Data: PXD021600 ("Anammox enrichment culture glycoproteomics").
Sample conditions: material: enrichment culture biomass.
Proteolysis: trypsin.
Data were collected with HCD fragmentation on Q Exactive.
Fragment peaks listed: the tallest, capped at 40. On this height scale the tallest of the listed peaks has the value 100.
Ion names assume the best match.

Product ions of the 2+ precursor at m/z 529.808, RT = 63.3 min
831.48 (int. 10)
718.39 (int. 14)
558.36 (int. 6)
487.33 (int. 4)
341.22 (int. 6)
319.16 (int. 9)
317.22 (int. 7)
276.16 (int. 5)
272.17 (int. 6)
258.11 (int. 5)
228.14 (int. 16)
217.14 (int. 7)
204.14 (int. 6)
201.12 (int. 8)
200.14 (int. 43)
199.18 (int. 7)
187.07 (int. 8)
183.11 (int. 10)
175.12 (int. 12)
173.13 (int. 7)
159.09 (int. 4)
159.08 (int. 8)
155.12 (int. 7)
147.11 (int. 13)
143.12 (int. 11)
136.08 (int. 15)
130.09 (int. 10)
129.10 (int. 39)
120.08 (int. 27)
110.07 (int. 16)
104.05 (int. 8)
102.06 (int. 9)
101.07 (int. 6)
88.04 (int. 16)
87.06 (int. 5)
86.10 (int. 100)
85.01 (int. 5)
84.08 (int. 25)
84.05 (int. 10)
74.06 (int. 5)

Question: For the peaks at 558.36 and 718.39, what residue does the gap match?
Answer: Observed difference: 160.03. Matching residue: cysteine (C) with carbamidomethylation. Residue mass: 160.03.

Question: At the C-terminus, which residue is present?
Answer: Lysine (K)

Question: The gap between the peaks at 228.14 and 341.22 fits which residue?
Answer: Measured gap 113.08 versus residue mass 113.08: a match to leucine or isoleucine (L/I).

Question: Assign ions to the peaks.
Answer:
mz,ion
147.11,y1 +K
317.22,y3 +GL
487.33,y5 +GL
558.36,y6 +A
718.39,y7 +C[Carbamidomethyl]
831.48,y8 +I
228.14,b2 +NL
341.22,b3 +I
129.10,y1-H2O
130.09,y1-NH3
87.06,a1
200.14,a2
84.08,imm. K-NH3
86.10,imm. L/I

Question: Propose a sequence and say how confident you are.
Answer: NLIC[Carbamidomethyl]AGLGLK
Conf.: near certain

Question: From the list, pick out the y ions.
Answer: y1, y3, y5, y6, y7 and y8.

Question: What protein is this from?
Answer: Hypothetical phosphotransacetylase protein (pta, Q1Q1N4, Kuenenia stuttgartiensis), residues 16 to 25.

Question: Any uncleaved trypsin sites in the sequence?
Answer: The peptide contains none.